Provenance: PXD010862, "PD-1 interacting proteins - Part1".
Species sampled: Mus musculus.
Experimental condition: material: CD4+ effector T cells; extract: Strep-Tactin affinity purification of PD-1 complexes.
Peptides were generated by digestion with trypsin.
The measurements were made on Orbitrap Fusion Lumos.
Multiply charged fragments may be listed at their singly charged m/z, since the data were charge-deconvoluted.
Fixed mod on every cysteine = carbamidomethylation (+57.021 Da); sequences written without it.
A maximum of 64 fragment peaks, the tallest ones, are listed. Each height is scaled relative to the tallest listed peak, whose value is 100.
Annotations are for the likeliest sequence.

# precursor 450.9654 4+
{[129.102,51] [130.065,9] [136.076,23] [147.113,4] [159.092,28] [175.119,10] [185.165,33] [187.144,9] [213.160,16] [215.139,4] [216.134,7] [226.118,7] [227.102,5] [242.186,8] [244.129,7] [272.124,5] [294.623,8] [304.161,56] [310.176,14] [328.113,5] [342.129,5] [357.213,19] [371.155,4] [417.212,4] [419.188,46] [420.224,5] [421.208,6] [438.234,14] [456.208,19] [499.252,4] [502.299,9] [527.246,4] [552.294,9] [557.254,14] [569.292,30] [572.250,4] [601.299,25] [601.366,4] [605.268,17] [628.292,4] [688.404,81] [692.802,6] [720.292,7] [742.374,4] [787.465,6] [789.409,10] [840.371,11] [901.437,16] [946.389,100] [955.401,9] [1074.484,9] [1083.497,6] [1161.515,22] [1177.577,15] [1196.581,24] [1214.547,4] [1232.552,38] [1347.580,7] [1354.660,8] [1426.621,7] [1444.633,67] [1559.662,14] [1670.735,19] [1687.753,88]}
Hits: unknown